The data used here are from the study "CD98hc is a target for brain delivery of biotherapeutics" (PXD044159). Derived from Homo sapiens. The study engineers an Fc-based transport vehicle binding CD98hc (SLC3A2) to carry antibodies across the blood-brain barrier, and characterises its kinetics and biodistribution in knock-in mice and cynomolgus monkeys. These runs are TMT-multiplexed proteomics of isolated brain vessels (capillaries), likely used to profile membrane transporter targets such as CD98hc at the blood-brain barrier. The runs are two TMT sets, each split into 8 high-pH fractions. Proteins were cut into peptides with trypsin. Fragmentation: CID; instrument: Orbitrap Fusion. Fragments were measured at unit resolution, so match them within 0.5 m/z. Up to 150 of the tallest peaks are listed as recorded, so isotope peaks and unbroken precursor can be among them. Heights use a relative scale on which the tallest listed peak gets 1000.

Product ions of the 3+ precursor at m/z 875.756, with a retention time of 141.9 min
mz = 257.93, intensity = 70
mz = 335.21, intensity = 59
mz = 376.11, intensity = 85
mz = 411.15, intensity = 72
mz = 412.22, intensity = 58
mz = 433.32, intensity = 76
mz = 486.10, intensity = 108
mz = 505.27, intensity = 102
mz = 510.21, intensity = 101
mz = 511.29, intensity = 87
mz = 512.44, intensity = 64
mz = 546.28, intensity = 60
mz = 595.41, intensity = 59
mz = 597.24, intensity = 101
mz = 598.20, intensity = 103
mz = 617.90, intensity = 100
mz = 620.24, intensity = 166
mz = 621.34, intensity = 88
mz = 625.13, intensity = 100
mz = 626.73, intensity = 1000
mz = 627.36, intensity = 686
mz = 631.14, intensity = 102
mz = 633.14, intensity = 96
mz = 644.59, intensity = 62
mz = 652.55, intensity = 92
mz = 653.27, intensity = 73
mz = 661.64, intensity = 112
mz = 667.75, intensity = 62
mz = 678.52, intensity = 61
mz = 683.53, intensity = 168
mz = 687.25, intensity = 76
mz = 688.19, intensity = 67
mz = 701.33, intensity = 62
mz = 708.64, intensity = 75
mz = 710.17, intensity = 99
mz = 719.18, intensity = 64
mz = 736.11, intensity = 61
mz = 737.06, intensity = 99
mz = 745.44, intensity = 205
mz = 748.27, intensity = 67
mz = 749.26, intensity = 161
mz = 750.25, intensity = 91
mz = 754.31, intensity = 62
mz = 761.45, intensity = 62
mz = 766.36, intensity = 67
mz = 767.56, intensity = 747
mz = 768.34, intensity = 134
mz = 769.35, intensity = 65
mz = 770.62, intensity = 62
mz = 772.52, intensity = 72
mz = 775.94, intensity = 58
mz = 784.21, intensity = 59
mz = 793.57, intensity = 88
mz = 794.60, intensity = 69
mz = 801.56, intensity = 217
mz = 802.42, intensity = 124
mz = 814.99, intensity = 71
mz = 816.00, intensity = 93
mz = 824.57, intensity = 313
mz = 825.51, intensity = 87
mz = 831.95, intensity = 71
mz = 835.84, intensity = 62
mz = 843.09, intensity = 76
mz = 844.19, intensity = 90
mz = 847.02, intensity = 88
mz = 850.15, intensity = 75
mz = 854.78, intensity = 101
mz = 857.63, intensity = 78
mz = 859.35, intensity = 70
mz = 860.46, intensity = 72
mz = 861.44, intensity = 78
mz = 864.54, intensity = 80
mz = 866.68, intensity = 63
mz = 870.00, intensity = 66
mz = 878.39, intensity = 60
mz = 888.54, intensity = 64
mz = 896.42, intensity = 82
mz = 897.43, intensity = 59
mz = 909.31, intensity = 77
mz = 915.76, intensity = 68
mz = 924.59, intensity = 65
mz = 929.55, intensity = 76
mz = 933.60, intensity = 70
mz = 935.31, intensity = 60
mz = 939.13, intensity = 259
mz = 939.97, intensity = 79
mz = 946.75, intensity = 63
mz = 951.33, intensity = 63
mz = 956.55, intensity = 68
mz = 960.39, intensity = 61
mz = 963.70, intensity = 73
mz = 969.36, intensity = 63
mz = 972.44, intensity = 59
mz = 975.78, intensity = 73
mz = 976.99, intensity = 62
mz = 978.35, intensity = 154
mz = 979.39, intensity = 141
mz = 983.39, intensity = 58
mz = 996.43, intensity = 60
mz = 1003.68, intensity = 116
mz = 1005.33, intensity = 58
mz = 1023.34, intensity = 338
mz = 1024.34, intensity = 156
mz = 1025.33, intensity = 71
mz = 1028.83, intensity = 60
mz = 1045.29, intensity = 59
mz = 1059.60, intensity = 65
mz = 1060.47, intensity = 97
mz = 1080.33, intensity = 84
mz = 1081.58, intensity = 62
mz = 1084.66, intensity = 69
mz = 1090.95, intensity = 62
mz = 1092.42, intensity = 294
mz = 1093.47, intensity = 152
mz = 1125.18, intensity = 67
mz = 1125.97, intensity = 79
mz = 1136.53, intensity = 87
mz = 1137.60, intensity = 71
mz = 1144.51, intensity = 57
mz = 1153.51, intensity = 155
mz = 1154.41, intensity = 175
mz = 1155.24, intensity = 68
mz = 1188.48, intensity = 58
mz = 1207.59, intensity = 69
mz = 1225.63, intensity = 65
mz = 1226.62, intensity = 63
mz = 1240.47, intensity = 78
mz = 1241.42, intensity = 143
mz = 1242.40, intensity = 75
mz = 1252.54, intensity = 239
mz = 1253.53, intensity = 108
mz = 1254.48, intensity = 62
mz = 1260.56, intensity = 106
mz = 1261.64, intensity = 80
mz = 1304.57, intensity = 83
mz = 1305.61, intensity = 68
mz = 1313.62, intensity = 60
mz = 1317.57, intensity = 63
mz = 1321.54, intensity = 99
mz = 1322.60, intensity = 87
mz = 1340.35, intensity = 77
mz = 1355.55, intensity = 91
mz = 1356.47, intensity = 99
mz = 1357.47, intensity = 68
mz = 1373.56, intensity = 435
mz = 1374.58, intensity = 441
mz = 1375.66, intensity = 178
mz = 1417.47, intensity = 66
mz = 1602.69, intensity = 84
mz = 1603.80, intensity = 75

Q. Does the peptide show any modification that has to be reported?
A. Yes. Modification(s): carbamidomethylation on C14 and a TMT 6/10/11-plex tag on K20.

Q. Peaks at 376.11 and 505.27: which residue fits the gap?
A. The distance between the peaks is 129.16, which fits the residue mass of glutamate (E), 129.04.

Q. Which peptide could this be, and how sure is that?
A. EVDYLETQNPALPC[+57.0215]VEFDEK[+229.1629]
Conf.: 99%

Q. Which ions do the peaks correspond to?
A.
y8++: 626.73
y11++: 767.56
b12+ isotope: 1374.58
b12+: 1373.56
y12++: 824.57
b9+: 1092.42
y14++: 939.13
y8+: 1252.54
y9++: 683.53
y3+ or b5+: 620.24
b6+: 749.26
b8+: 978.35
b9+ isotope: 1093.47
y15++ or b17++: 1003.68
y8+ isotope: 1253.53
b11+: 1260.56
y2+: 505.27
y16++: 1060.47
b14++: 816.00
b12-H2O+: 1355.55
b6+ isotope: 750.25
y1+: 376.11
y5+: 896.42
b11+ isotope: 1261.64
b12++: 687.25
y13++: 888.54
b8-H2O+: 960.39
y5-H2O+: 878.39
y5+ isotope: 897.43

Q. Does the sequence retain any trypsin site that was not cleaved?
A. No.